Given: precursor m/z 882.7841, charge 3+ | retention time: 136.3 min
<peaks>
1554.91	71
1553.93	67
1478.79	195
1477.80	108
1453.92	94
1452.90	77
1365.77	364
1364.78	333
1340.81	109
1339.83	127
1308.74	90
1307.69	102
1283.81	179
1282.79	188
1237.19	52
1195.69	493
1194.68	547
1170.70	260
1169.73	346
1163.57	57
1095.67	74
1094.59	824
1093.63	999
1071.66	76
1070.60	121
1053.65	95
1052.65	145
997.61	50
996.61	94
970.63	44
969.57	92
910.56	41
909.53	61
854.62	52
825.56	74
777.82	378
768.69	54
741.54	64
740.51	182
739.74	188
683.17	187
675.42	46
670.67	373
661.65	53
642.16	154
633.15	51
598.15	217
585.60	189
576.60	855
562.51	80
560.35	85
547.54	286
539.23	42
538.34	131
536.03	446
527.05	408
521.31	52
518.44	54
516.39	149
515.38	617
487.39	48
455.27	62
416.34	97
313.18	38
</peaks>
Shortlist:
- [TMT6plex]-GEVPQNDTVIGITPSSFDTHFR, probability 99%
Mods: a TMT 6/10/11-plex tag on the N-terminus | Theoretical neutral mass: 2645.3288 Da | Precursor mass error: +0.6 ppm | Backbone bonds with an ion: 14 of 21 | Organism: Homo sapiens | Observed mass: 2645.330 Da | Residues whose order the peaks leave open: G1-E2, P4-N6, S16-F17, T19-R22
Peak identities:
y9: 1093.63
y9 M+1: 1094.59
b3: 515.38
y10: 1194.68
y10 M+1: 1195.69
b8²⁺: 536.03
b13²⁺: 777.82
b11²⁺: 670.67
b9: 1169.73
y12: 1364.78
y9²⁺: 547.54
b9 M+1: 1170.70
y10²⁺: 598.15
b9²⁺: 585.60
y13²⁺: 739.74
b10: 1282.79
y12²⁺: 683.17
b10 M+1: 1283.81
b10²⁺: 642.16
b3 M+1: 516.39
b8-H2O: 1052.65
b11: 1339.83
b8: 1070.60
b11 M+1: 1340.81
y13: 1477.80
y11: 1307.69
b2: 416.34
y8: 996.61
b7: 969.57
y11 M+1: 1308.74
y4: 560.35
b12: 1452.90
b8 M+1: 1071.66
b13 M+1: 1554.91
b13: 1553.93
y7²⁺: 455.27
y7: 909.53
b13-H2O²⁺: 768.69
b11-H2O²⁺: 661.65
b6: 854.62
y8 M+1: 997.61
a3: 487.39
y5: 675.42
b7 M+1: 970.63
y7 M+1: 910.56

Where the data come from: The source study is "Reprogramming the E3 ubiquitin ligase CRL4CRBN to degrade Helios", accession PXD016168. The sample under study is from Homo sapiens. The sample: run type: fraction series; strain: Jurkat; material: cells; health: T-cell acute lymphoblastic leukemia cell line; time: 4 hours; tmt channels: vehicle (DMSO) x3, ALV1 1 µM, ALV2 1 µM; fraction: 16. Peptides were generated by digestion with trypsin. Setup: Orbitrap Fusion Lumos, CID. The fragment scans are low resolution (about ±0.5 m/z).